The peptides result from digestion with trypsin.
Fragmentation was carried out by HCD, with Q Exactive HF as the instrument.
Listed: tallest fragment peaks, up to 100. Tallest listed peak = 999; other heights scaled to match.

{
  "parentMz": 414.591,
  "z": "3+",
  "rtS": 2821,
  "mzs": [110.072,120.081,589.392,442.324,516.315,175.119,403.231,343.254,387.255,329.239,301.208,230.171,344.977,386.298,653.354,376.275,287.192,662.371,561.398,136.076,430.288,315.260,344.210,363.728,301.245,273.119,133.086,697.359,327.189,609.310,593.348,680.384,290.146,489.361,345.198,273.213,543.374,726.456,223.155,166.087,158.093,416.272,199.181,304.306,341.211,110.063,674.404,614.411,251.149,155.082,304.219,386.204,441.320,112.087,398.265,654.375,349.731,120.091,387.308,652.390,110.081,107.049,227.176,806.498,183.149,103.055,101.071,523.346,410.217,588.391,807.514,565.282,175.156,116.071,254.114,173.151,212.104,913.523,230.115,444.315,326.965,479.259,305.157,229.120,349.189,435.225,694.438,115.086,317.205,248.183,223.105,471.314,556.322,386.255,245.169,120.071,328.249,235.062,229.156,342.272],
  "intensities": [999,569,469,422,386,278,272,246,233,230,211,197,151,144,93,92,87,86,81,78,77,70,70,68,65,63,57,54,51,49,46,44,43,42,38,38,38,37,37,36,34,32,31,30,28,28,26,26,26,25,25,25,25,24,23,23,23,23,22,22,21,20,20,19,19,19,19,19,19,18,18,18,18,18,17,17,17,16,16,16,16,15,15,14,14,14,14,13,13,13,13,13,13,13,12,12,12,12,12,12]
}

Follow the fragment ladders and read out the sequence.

The precursor is at m/z 414.591, its charge is 3+, and its neutral mass is 1240.751 Da.

Take water plus a proton (19.018) as the start and read the y series from the C-terminus:
y1 175.119: +156.101 = R
y2 290.146: +115.027 = D
y3 403.231: +113.085 = L/I
y4 516.315: +113.084 = L/I
y(n) 913.523: +397.208 = a gap of unknown composition
From the final y ion to the whole peptide (MH+): 328.24 = V with the terminal +229.16

b series, read from the N-terminus, starting from a proton (1.007):
b1 329.239: +328.232 = V with the terminal +229.16
b2 442.324: +113.085 = L/I
b3 589.392: +147.068 = F
b4 726.456: +137.064 = H

Matched to (+229.16)-VLFHLLDR, 1240.749 Da calc. These steps cannot tell L from I.

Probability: 99%
Assigned peaks: {"175.12": "y1", "290.15": "y2", "403.23": "y3", "516.32": "y4", "327.19": "y5++", "913.52": "y7", "329.24": "b1", "442.32": "b2", "589.39": "b3", "726.46": "b4", "363.73": "b4++", "158.09": "y1-NH3", "273.12": "y2-NH3", "386.20": "y3-NH3", "301.25": "a1", "561.40": "a3", "199.18": "internal-LL-CO", "223.16": "internal-HL-CO", "227.18": "internal-LL", "229.12": "internal-LD", "251.15": "internal-HL", "479.26": "internal-HLLD", "110.07": "Imm-H", "112.09": "Imm-R-NH3", "120.08": "Imm-F", "230.17": "intact tag"}